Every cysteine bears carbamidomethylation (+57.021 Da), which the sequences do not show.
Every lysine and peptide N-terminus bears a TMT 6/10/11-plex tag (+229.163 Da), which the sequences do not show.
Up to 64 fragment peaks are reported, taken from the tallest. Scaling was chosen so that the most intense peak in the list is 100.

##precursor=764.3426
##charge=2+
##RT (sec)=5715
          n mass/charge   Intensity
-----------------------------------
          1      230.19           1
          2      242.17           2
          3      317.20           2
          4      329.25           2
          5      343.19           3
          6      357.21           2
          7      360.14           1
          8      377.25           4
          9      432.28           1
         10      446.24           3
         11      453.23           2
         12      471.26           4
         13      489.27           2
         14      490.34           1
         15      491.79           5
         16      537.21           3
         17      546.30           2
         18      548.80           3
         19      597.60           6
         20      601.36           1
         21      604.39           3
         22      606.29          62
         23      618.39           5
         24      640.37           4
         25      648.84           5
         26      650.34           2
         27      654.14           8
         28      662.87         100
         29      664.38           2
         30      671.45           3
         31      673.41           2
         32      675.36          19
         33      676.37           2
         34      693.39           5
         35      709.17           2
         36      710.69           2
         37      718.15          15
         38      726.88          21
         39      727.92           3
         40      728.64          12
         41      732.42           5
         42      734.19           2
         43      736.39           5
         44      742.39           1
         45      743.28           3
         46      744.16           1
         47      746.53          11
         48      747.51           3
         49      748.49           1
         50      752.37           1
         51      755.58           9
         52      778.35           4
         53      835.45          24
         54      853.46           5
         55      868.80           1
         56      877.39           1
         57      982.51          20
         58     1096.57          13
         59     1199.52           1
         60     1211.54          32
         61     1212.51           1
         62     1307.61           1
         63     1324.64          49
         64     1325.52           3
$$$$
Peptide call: VCDACFNDLQG
How sure: 0.99
Monoisotopic mass: 1526.6697 Da | Error: +0.6 ppm | Cleavages seen: 8 of 10 | Protein: Early endosome antigen 1 (EEA1, Q15075) | Residues: 1401-1411 | Organism: Homo sapiens | Neutral mass: 1526.671 Da | Order not fixed by the main ion series: V1-C2, Q10-G11
Peak identities:
m/z 317.20: y3
m/z 432.28: y4
m/z 546.30: y5
m/z 693.39: y6
m/z 853.46: y7
m/z 489.27: b2
m/z 604.39: b3
m/z 675.36: b4
m/z 835.45: b5
m/z 982.51: b6
m/z 1096.57: b7
m/z 1211.54: b8
m/z 1324.64: b9
m/z 471.26: b2-H2O
m/z 755.58: prec-H2O^2
m/z 1212.51: b8+i
m/z 1325.52: b9+i

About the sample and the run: The sample was prepared from Homo sapiens. Experimental condition: run type: fraction series; strain: Jurkat; material: cells; health: T-cell acute lymphoblastic leukemia cell line; time: 4 hours; tmt channels: vehicle (DMSO) x3, ALV1 1 µM, ALV2 1 µM; fraction: 24. The peptides come from proteins digested with trypsin. Spectra from Orbitrap Fusion Lumos, fragmentation method CID. Fragment masses are of low resolution, good to about 0.5 m/z.